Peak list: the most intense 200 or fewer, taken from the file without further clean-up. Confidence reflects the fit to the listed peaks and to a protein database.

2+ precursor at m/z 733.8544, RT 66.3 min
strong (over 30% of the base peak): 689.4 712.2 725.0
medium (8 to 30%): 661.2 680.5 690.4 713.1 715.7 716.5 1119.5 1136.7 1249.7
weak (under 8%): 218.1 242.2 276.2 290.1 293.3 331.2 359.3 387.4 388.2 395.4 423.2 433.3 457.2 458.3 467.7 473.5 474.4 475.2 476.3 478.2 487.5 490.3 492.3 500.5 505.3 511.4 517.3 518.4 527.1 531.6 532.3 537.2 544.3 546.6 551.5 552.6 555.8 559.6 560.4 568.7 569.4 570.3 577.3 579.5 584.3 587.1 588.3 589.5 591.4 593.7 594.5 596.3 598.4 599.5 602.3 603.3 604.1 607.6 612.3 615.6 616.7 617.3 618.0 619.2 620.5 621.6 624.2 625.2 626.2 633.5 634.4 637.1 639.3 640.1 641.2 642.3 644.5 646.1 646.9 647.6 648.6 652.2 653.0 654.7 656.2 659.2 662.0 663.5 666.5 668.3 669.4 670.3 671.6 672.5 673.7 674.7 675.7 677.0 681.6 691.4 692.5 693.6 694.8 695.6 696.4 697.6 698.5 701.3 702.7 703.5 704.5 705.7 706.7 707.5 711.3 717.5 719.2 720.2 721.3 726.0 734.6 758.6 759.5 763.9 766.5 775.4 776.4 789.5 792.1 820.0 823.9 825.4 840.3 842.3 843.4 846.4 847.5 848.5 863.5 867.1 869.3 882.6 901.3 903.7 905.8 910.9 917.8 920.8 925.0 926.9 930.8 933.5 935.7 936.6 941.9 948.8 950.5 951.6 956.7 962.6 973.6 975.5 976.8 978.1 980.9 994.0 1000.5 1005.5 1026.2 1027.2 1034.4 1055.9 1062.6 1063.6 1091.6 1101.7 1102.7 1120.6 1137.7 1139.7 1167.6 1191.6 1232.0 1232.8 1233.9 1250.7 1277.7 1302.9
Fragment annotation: 331.2 (y3 +LQA), 517.3 (y4 +W), 975.5 (y8), 1062.6 (y9 +S), 1191.6 (y10 +E), 776.4 (b6), 863.5 (b7 +S), 950.5 (b8 +S), 1136.7 (b9 +W), 1249.7 (b10 +L), 689.4 (b11 2+ +Q), 661.2 (y11-H2O 2+), 602.3 (b5-H2O), 759.5 (b6-NH3), 846.4 (b7-NH3), 933.5 (b8-NH3), 1119.5 (b9-NH3), 680.5 (b11-H2O 2+), 725.0 (p-H2O 2+), 951.6 (b8 13C), 1063.6 (y9 13C), 1120.6 (b9-NH3 13C), 1137.7 (b9 13C), 1250.7 (b10 13C)
Rank 1: QFESQRSSWLQA
Conf.: 99%
PTMs: none | Precursor mass error: -0.5 ppm | Intensity explained: 38% | Source protein: 3-isopropylmalate dehydratase small subunit (leuD, P94568) | Position in protein: 188-199 | Residues whose order the peaks leave open: Q1-F2, Q5-R6

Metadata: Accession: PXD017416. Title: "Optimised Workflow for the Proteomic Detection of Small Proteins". Sampled organism(s): Bacillus subtilis subsp. subtilis str. 168. The sample: strain: 168 trp+; material: cells; extract: Lys-C digest; method: LTQ Orbitrap Elite, CID. The peptide ions were fragmented by CID. MS2 resolution: low (0.5 m/z tolerance).